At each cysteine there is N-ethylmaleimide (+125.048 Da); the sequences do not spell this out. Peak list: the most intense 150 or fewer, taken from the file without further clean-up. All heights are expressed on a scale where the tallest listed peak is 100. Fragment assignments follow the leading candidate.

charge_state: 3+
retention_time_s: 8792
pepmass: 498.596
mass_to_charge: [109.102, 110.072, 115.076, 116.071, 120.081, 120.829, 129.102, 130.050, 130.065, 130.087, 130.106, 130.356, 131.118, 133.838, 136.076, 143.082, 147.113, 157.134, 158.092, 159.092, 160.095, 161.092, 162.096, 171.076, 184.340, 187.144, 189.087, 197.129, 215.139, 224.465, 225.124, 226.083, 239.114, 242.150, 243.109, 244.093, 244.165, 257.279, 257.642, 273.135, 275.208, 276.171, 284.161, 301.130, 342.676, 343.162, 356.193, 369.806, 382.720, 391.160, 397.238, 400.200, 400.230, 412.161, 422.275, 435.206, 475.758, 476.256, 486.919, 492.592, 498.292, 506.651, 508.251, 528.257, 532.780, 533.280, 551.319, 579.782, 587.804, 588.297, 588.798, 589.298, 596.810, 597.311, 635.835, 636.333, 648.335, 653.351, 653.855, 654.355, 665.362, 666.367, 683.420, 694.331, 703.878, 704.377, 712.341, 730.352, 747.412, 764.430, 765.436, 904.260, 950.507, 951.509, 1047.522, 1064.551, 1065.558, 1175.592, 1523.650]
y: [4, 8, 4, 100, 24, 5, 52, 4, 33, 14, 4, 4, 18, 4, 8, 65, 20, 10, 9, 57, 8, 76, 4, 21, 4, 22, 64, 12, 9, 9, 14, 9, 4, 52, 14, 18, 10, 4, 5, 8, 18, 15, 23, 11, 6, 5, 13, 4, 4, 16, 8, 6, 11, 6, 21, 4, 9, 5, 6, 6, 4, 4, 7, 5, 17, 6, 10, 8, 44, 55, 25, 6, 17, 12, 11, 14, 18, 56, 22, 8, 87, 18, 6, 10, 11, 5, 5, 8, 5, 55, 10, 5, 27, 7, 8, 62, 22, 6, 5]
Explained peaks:
ion	m/z
y1 +K	147.113
y2 +K	275.208
y3 +F	422.275
y4 +E	551.319
y5 +N	665.362
y6 +V	764.430
y6 2+	382.720
y7 +W	950.507
y7 2+	475.758
y8 +N	1064.551
y8 2+	532.780
y9 2+ +Q	596.810
y10 2+ +L	653.351
y11 2+ +T	703.878
b2 +ST	189.087
b6	730.352
y1-H2O	129.102
y1-NH3	130.087
y5-NH3	648.335
y8-NH3	1047.522
y9-NH3	1175.592
y9-H2O 2+	587.804
y9-NH3 2+	588.297
b2-H2O	171.076
b3-H2O	284.161
b6-H2O	712.341
a2	161.092
parent-H2O 3+	492.592
internal-TL-CO	187.144
internal-TL-H2O	197.129
internal-TL	215.139
internal-NE-H2O	226.083
internal-LQ	242.150
internal-QN	243.109
internal-NE	244.093
internal-NW-CO	273.135
internal-FK	276.171
internal-NW	301.130
internal-VNE	343.162
internal-LQN	356.193
internal-NEF	391.160
internal-NWV	400.200
internal-QNWV	528.257
imm(F)	120.081
imm(W)	159.092
imm(W) iso1	160.095
a2 iso1	162.096
y7 2+ iso1	476.256
y8 2+ iso1	533.280
y9-NH3 2+ iso1	588.798
y9-NH3 2+ iso2	589.298
y9 2+ iso1	597.311
y10 2+ iso1	653.855
y10 2+ iso2	654.355
y5 iso1	666.367
y11 2+ iso1	704.377
y6 iso1	765.436
y7 iso1	951.509
y8 iso1	1065.558
Match: STLQNWVNEFKK
Reliability: very high
Mods: none
Chemical formula: C68H104N18O20
Explained intensity: 74%
Cleavages seen: 11 of 11
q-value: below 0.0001
Protein: Chromatin-remodeling complex ATPase chain Iswi (Iswi, Q24368)
Protein positions: 187-198

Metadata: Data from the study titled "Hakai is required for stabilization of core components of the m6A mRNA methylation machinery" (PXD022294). Species of origin: Drosophila melanogaster. Digestion protease: trypsin. Instrument: Q Exactive Plus, HCD.